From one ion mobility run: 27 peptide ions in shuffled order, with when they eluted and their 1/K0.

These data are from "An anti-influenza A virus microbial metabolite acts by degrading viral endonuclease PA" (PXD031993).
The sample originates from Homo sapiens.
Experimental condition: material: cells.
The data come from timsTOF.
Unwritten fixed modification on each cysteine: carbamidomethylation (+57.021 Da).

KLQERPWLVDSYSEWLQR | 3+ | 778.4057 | 65.4 min | 0.969
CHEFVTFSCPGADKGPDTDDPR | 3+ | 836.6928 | 34.1 min | 0.938
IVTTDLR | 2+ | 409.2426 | 20.1 min | 0.788
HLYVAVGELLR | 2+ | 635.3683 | 56.4 min | 0.972
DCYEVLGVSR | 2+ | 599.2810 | 39.5 min | 0.911
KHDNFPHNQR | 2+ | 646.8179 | 6.4 min | 0.918
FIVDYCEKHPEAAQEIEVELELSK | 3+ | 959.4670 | 64.6 min | 1.049
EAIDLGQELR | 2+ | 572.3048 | 43.2 min | 0.885
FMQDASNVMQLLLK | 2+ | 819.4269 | 83.8 min | 1.122
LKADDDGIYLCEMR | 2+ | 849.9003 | 42.2 min | 1.096
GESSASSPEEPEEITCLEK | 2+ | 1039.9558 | 39.3 min | 1.169
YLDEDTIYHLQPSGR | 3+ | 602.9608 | 45.3 min | 0.932
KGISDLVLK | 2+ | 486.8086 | 36.3 min | 0.840
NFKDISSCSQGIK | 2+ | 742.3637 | 20.7 min | 1.029
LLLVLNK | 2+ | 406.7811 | 49.8 min | 0.777
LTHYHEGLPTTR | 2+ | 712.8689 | 13.0 min | 1.026
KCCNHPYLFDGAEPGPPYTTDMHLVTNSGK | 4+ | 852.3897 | 51.8 min | 1.026
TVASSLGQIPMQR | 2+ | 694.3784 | 43.0 min | 0.986
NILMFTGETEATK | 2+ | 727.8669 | 54.3 min | 1.007
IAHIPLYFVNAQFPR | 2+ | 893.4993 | 72.0 min | 1.157
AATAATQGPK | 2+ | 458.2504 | 0.8 min | 0.815
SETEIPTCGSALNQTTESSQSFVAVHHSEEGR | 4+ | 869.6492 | 40.8 min | 1.024
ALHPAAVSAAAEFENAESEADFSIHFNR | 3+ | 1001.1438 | 67.5 min | 1.138
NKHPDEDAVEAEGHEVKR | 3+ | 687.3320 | 7.8 min | 0.932
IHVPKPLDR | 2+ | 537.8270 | 19.8 min | 0.898
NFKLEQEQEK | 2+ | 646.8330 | 14.2 min | 0.986
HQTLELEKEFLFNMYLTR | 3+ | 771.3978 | 76.0 min | 1.012